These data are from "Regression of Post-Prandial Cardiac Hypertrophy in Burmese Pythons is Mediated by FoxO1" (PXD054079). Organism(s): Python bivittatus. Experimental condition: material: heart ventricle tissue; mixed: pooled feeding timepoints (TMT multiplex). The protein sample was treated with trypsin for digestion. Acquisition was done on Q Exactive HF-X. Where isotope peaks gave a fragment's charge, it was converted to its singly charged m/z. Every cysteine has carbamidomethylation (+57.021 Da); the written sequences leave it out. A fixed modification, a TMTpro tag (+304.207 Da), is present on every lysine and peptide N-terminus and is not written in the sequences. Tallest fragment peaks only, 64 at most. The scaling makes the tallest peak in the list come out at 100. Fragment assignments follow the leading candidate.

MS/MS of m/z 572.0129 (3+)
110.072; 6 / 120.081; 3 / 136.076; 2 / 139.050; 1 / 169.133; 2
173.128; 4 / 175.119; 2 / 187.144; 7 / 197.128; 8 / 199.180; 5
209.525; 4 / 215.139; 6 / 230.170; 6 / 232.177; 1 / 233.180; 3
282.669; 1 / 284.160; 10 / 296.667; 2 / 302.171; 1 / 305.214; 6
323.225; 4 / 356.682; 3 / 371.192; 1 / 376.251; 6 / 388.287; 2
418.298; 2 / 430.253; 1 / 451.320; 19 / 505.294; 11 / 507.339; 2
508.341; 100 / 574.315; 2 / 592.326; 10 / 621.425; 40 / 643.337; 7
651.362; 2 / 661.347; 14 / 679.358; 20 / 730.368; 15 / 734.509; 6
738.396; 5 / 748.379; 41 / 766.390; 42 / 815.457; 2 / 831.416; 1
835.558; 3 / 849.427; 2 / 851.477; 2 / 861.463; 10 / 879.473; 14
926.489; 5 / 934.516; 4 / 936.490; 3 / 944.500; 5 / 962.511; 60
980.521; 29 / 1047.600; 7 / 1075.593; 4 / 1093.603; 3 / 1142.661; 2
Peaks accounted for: y1 = 451.320; y2 = 508.341; y3 = 621.425; y4 = 734.509; y5 = 835.558; b1 = 376.251; b2 = 505.294; b3 = 592.326; b4 = 679.358; b5 = 766.390; b6 = 879.473; b7 = 980.521; b8 = 1093.603; b3-H2O = 574.315; b4-H2O = 661.347; b5-H2O = 748.379; b6-H2O = 861.463; b7-H2O = 962.511; b8-H2O = 1075.593; a4 = 651.362; a5 = 738.396; a6 = 851.477; int(LT-CO) = 187.144; int(LT-H2O) = 197.128; int(LT) = 215.139; int(SLT-H2O) = 284.160; int(SLT) = 302.171; whole tag = 305.214
Candidate peptides:
1. AESSSLTLIGK [0.99]
Modifications: only the fixed ones
Theoretical neutral mass: 1713.0169 Da
Intensity explained: 82%
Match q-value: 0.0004
Taxon: Python bivittatus
Residues whose order the peaks leave open: none